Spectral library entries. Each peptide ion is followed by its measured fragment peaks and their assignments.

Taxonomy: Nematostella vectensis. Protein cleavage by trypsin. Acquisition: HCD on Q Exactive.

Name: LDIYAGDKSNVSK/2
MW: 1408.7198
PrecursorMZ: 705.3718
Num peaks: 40
110.072 13
129.103 100 y1-H2O
130.087 16 y1-NH3
132.077 22
136.076 29 imm(Y)
147.113 26 y1
159.077 12
185.093 11
187.072 18
201.124 20 a2
203.103 28
216.135 13 y2-H2O
229.119 39 b2
234.146 36 y2
249.161 13
270.109 69
275.082 46
288.120 27
290.136 13
316.108 12
341.146 33
342.204 46 b3
346.119 47
392.186 10 int DIY
463.218 17 int DIYA
526.260 27 y10-NH3^2
534.772 40 y10^2
585.245 21
591.315 35 y11^2
662.401 13
745.283 10
834.435 58 y8
905.472 65 y9
924.432 17
965.365 31
1051.509 81 y10-NH3
1064.433 15
1068.536 50 y10
1120.553 11
1207.588 12
Match confidence: 99%

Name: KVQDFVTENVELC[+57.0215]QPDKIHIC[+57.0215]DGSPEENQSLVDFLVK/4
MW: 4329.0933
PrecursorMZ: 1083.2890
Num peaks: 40
359.267 21 y3
471.259 44 b4
506.336 54 y4
580.803 28 b10^2
621.366 40 y5
645.323 22 b11^2
717.397 36 b6
720.435 36 y6
759.400 100 y13^2
761.042 23 b19^3
833.515 25 y7
920.549 65 y8
932.451 24
938.454 27 b24^3
947.474 19 b8
1014.478 27
1048.619 22 y9
1056.824 18 b27^3
1061.533 40 b9
1062.520 20
1079.283 62
1079.529 76
1094.841 20 b28^3
1141.072 21 b19^2
1160.608 26 b10
1161.568 19
1162.654 43 y10
1289.644 40 b11
1291.688 31 y11
1320.674 32 y23^2
1321.637 22
1368.659 24
1398.659 20 b24-NH3^2
1402.709 28 b12
1407.168 27 b24^2
1407.673 56 b24^2 isotope
1464.695 20 y25^2
1517.789 79 y13
1521.736 24
1661.856 24 y15
Match confidence: 99%

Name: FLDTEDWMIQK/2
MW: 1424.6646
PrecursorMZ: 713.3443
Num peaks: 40
103.055 3
120.081 76 imm(F)
129.103 5 y1-H2O
136.076 7
147.113 5 y1
159.092 4 imm(W)
183.150 5
205.098 3
211.145 8
215.140 8
227.176 4
230.097 5
233.166 49 a2
243.134 4
244.167 9
258.092 39
258.145 4 y2-NH3
261.161 15 b2
273.161 5
275.172 5 y2
280.167 5
283.129 4
318.182 26
356.219 9
371.176 31
388.257 4 y3
401.219 5
403.272 9
405.217 5
415.256 15
419.234 4
427.259 4
431.265 3
484.261 5
502.271 100 y4-NH3
519.302 3 y4
548.185 3
705.382 4 y5
1050.487 4 y8
1165.531 14 y9
Match confidence: 99%

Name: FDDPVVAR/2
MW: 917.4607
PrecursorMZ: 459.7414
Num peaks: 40
70.066 27 imm(P)
72.082 17 imm(V)
84.045 5
84.082 13
86.097 100
97.721 4
102.056 7
104.054 5
110.072 4
120.081 82 imm(F)
129.103 16
136.076 8
143.118 6
147.113 6
157.134 4
159.077 5
169.134 3 int PV-CO
173.129 11
175.119 11 y1
187.108 29
197.129 7 int PV
199.181 5
215.140 34
217.097 8
235.109 16 a2
243.134 30
263.104 15 b2
271.178 7 y5^2
345.226 7 y3
378.131 6 b3
444.293 8 y4
448.216 18
474.274 3
541.347 48 y5
561.302 19
656.376 15 y6
674.385 25
676.384 4
771.406 11 y7
804.424 5
Match confidence: 99%

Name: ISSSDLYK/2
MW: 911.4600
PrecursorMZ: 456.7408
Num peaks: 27
64.948 7
64.952 2
64.955 2
69.071 6
70.066 4
72.082 2
84.082 4 imm(K-NH3)
86.097 100 imm(L/I)
97.724 2
120.081 2
129.103 7 y1-H2O
136.076 4 imm(Y)
147.113 3 y1
173.129 11 a2
201.124 10 b2
215.140 2
290.100 2 int SSD
310.176 7 y2
377.133 2 int SSSD
403.185 2 int SSDL
423.262 3 y3
490.218 2 b5
625.319 2 y5
712.353 12 y6
763.362 2
781.364 2
799.385 21 y7
Match confidence: 99%